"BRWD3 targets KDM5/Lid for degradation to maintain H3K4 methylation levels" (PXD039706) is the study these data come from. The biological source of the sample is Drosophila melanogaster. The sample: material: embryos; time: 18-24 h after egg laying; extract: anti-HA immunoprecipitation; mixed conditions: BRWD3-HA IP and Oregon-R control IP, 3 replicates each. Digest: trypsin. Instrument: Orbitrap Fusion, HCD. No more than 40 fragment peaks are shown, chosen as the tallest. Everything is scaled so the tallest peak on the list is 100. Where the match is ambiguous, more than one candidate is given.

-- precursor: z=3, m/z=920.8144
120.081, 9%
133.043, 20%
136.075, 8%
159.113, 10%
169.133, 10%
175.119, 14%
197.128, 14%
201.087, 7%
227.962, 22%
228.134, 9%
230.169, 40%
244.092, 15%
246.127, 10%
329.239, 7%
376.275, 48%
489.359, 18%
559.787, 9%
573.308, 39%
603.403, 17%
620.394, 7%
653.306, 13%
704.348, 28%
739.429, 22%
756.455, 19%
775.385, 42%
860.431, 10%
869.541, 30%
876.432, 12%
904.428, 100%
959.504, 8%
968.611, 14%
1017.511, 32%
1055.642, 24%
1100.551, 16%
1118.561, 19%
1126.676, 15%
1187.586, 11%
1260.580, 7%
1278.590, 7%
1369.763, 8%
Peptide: (+229.16)-VEDMAELTC(+57.02)LNEASVLH(+15.99)NIK(+229.16)
How sure: probable
Other possibilities: -
Elemental formula: C112[13C]8H200N28[15N]2O39S2 | Precursor error: -0.9 ppm | Share of listed intensity explained: 80% | Residues whose order the peaks leave open: E2-D3, N11-E12
Peak annotations: y1 376.275 | y2 489.359 | y3 603.403 | y4 756.455 | y5 869.541 | y6 968.611 | y7 1055.642 | y8 1126.676 | y10 1369.763 | b1 329.239 | b3 573.308 | b4 704.348 | b5 775.385 | b6 904.428 | b7 1017.511 | b8 1118.561 | b9 1278.590 | y4-17 739.429 | b8-18 1100.551 | b9-18 1260.580 | a6 876.432 | int. AE 201.087 | int. LN 228.134 | int. NE 244.092 | C(cam) immonium 133.043 | whole tag 230.169